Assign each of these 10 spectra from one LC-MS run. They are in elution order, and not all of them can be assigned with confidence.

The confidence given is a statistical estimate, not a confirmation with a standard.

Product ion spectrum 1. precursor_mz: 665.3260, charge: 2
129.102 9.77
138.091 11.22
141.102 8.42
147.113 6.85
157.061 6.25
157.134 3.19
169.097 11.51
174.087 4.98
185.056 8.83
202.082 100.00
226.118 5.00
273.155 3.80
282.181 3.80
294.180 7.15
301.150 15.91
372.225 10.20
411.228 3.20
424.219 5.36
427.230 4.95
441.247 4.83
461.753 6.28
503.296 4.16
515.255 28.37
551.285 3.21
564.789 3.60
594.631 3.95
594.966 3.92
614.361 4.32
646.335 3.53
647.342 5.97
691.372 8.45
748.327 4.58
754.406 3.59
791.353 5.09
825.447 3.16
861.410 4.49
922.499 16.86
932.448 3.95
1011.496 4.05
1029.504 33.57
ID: SNVPALEAC[Carbamidomethyl]P[Oxidation]QK, 30%
Peaks accounted for: 129.102: y1-H2O, 141.102: int. PA-CO, 147.113: y1, 169.097: int. PA, 174.087: a2, 185.056: b2-NH3, 202.082: b2, 273.155: a3, 282.181: int. PAL, 301.150: b3, 515.255: y9++, 564.789: y10++, 748.327: y6, 861.410: y7, 932.448: y8, 1011.496: y9-H2O, 1029.504: y9

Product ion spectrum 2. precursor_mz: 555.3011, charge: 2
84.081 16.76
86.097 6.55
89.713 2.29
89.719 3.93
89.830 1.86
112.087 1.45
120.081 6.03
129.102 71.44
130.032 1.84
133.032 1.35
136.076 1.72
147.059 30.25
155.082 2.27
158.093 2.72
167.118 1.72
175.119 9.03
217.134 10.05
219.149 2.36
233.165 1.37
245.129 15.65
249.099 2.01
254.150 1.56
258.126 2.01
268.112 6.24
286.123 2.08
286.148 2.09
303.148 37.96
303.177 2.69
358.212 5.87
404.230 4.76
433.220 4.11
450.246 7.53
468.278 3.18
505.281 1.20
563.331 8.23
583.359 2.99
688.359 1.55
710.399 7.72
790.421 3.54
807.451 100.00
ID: [Carbamyl]-MKPFIFGAR, 80%; else MK[Carbamyl]PFIFGAR, 10%
Positional isomers that this scan does not fully resolve.
Peaks accounted for under the best match: 84.081: K-NH3 immonium, 86.097: L/I immonium, 112.087: R-NH3 immonium, 120.081: F immonium, 147.059: a1, 158.093: y1-NH3, 175.119: y1, 217.134: int. PF-CO, 245.129: int. PF, 286.123: b2-NH3, 286.148: y3-NH3, 303.148: b2, 303.177: y3, 358.212: int. PFI, 404.230: y7++, 433.220: y4-NH3, 450.246: y4, 468.278: y8++, 505.281: int. PFIF, 563.331: y5, 710.399: y6, 790.421: y7-NH3, 807.451: y7

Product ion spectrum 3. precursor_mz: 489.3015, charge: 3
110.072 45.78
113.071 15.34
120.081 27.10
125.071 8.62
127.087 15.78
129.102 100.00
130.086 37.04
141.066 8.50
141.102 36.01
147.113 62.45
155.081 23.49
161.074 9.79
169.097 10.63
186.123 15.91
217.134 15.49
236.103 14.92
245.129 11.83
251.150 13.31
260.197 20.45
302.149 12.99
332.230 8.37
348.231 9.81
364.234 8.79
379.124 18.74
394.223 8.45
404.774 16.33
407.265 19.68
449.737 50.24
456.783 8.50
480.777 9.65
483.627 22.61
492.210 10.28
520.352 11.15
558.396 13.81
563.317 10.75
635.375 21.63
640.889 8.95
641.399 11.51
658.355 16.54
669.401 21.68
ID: no reliable match

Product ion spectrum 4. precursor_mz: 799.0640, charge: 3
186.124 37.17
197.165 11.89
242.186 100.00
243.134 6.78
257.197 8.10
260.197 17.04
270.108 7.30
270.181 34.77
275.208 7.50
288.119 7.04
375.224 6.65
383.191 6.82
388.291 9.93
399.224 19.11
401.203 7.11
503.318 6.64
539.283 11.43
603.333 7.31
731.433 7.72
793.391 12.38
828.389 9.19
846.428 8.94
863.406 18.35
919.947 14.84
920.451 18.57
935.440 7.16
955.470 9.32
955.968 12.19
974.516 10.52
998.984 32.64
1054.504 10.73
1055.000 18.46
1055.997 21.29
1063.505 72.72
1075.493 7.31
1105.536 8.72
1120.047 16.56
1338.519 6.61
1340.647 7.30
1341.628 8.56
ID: [Carbamidomethyl]-KVLESAIANAEHNDGADIDDLK, 20%; else K[Carbamidomethyl]VLESAIANAEHNDGADIDDLK, 20%
Positional isomers that this scan does not fully resolve.
Peaks accounted for under the best match: 186.124: b1, 242.186: y2-H2O, 257.197: a2, 260.197: y2, 270.108: int. ESA-H2O, 288.119: int. ESA, 375.224: y3, 401.203: int. LESA, 603.333: y5, 793.391: p-NH3+++, 846.428: y8, 1055.997: y20++, 1075.493: y10, 1105.536: y21++

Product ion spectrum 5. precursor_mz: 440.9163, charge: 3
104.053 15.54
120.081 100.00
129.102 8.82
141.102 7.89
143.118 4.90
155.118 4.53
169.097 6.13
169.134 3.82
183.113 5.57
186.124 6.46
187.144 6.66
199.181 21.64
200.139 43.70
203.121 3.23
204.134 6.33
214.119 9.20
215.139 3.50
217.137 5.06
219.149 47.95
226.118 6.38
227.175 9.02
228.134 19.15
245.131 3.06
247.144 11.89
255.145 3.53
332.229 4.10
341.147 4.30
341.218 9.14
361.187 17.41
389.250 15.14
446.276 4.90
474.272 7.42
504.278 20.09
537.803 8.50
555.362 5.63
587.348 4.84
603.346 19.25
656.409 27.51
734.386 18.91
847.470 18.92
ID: FVNILMVDGKK[Carbamidomethyl], 60%; else FVNILMVDGK[Carbamidomethyl]K, 10%
Positional isomers that this scan does not fully resolve.
Peaks accounted for under the best match: 104.053: M immonium, 120.081: F immonium, 186.124: y1-H2O, 199.181: int. IL-CO, 200.139: int. NI-CO, 204.134: y1, 214.119: int. VN, 217.137: int. LM-CO, 219.149: a2, 227.175: int. IL, 228.134: int. NI, 245.131: int. LM, 247.144: b2, 332.229: y2, 341.218: int. NIL, 361.187: b3, 389.250: y3, 446.276: a4, 474.272: b4, 504.278: y4, 537.803: y9++, 603.346: y5, 734.386: y6, 847.470: y7

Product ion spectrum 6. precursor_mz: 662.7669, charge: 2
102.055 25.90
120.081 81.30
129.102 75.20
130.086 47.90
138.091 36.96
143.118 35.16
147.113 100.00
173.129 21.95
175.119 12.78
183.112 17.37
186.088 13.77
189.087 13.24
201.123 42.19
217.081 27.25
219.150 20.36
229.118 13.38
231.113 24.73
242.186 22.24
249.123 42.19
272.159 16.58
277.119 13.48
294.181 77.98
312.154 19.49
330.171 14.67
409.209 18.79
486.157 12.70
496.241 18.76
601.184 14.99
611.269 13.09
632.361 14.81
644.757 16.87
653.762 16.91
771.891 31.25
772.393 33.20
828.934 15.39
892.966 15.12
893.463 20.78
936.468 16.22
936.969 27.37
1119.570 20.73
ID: EFADNLDSDFK with an aluminium ion in place of three protons (+23.958 Da); the site is not settled, 90%
Peaks accounted for: 102.055: a1, 120.081: F immonium, 129.102: y1-H2O, 130.086: y1-NH3, 147.113: y1, 201.123: int. LD-CO, 229.118: int. LD, 249.123: a2, 277.119: b2, 294.181: y2, 409.209: y3, 496.241: y4, 601.184: b5, 611.269: y5, 653.762: p-H2O++

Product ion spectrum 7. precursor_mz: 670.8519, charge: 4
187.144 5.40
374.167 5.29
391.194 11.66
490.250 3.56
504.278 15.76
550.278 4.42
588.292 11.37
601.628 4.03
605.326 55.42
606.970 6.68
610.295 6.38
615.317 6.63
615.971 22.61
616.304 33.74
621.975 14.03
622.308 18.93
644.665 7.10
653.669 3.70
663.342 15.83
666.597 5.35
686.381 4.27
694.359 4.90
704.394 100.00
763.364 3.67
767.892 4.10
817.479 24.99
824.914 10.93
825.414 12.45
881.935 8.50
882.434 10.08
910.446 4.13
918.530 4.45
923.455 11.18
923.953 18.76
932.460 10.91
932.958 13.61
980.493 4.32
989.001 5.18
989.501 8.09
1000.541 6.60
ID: [Carbamidomethyl]-KQVSDGVAHIHASFNNTIVTITDR, 15%; else K[Carbamidomethyl]QVSDGVAHIHASFNNTIVTITDR, 10%; else KQVSD[Carbamidomethyl]GVAHIHASFNNTIVTITDR, 5%
Positional isomers that this scan does not fully resolve.
Peaks accounted for under the best match: 374.167: y3-NH3, 391.194: y3, 490.250: b9++, 504.278: y4, 550.278: b15+++, 588.292: b16+++, 605.326: y5, 621.975: b17+++, 622.308: b17+++ isotope, 666.597: p-NH3++++, 686.381: y6-H2O, 694.359: b13++, 704.394: y6, 767.892: b14++, 817.479: y7, 824.914: b15++, 825.414: b8-NH3, 881.935: b16++, 882.434: b16++ isotope, 918.530: y8, 923.455: b17-H2O++, 923.953: b17-NH3++, 932.460: b17++, 932.958: b17++ isotope, 980.493: b18-NH3++, 989.001: b18++, 989.501: b18++ isotope

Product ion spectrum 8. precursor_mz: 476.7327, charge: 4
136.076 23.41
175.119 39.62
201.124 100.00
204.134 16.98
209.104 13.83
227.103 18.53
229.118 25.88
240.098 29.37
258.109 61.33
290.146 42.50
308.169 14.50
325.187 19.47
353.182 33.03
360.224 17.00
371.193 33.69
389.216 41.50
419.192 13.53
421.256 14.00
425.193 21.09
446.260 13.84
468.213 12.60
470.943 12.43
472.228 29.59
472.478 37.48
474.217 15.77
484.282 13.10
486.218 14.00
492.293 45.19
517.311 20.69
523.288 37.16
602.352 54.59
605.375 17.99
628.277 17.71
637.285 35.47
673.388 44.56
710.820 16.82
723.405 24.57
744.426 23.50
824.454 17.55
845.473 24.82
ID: EQIIFPEIDYDKVDR + an aluminium ion in place of three protons (+23.958 Da) (site open), 90%
Peaks accounted for: 136.076: Y immonium, 175.119: y1, 227.103: int. PE, 240.098: b2-H2O, 258.109: b2, 290.146: y2, 353.182: b3-H2O, 371.193: b3, 389.216: y3, 425.193: y10+++, 472.228: p-H2O++++, 472.478: p-NH3++++, 474.217: y11+++, 484.282: b4, 517.311: y4, 628.277: y10-H2O++, 637.285: y10++, 710.820: y11++

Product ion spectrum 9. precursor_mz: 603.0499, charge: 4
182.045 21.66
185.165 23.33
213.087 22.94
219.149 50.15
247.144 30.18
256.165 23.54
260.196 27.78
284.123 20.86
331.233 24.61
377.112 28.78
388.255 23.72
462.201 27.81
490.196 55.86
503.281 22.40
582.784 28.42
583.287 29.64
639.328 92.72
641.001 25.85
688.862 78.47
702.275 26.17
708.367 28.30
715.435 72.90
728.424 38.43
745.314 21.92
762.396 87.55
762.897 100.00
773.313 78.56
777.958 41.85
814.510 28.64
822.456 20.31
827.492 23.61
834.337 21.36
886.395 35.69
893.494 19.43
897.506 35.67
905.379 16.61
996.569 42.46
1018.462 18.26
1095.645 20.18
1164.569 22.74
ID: DM[Oxidation]GGLPDALFVIDADH[Oxidation]EHIAIK, 20%; else DM[Oxidation]GGLPDALFVIDADHEH[Oxidation]IAIK, 20%
Positional isomers that this scan does not fully resolve.
Peaks accounted for under the best match: 213.087: int. PD, 219.149: int. FV-CO, 247.144: int. FV, 260.196: y2, 284.123: int. PDA, 331.233: y3, 377.112: b4, 462.201: a5, 490.196: b5, 582.784: y10++, 583.287: y10++ isotope, 639.328: y11++, 688.862: y12++, 702.275: b7, 745.314: a8, 762.396: y13++, 762.897: y13++ isotope, 773.313: b8, 886.395: b9, 1164.569: y10

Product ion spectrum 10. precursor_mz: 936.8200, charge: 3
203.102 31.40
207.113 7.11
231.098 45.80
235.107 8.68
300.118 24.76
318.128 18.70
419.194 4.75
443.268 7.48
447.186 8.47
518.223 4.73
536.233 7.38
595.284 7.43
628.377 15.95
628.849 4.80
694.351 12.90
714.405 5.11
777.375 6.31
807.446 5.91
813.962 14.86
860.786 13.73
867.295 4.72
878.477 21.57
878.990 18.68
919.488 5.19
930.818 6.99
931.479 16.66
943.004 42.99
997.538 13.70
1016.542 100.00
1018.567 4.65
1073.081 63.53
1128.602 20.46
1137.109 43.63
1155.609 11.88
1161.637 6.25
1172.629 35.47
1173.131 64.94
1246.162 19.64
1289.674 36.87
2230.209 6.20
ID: TESFAQLFEESLK[Acetyl]EIETRPGSIVR, 90%
Modifications: acetylation on K13; Calculated monoisotopic mass: 2807.4341 Da; Precursor error: +1.4 ppm; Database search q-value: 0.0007
Peaks accounted for: 203.102: a2, 207.113: int. SF-CO, 231.098: b2, 235.107: int. SF, 300.118: b3-H2O, 318.128: b3, 443.268: y8++, 447.186: b4-H2O, 518.223: b5-H2O, 536.233: b5, 628.377: y6, 628.849: y11++, 777.375: b7, 813.962: y14++, 878.477: y15++, 930.818: p-H2O+++, 943.004: y16++, 997.538: y9-NH3, 1016.542: y17++, 1073.081: y18++, 1128.602: y19-NH3++, 1137.109: y19++, 1172.629: y20++, 1173.131: y20++ isotope, 1246.162: y21++, 1289.674: y22++

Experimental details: The sample: method: data-dependent acquisition. Protease for the digest: trypsin. MS2 fragmentation method: HCD.